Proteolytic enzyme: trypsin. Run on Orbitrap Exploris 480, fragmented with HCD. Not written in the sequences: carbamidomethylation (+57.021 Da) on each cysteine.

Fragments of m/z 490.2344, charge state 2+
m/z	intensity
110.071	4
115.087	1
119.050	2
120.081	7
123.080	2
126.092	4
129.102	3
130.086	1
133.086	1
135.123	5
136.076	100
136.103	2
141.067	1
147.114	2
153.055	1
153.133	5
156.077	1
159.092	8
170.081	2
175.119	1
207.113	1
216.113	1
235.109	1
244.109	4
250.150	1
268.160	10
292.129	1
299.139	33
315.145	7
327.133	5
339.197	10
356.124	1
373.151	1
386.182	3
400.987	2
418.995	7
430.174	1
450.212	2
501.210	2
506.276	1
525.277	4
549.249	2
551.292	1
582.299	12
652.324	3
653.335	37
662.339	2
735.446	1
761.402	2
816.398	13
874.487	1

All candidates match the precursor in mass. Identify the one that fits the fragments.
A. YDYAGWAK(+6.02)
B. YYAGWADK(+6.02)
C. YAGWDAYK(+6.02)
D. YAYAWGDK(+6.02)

Option B: YYAGWADK(+6.02).

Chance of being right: 99%
Ion assignments: 135.123: y1-18; 136.076: imm Y; 153.133: y1; 159.092: imm W; 207.113: int YA-28; 216.113: int GW-28; 235.109: int YA; 244.109: int GW; 250.150: y2-18; 268.160: y2; 292.129: int YAG; 299.139: a2; 315.145: int AGW; 327.133: b2; 339.197: y3; 373.151: int WAD; 386.182: int AGWA; 430.174: int GWAD; 525.277: y4; 582.299: y5; 653.335: y6; 816.398: y7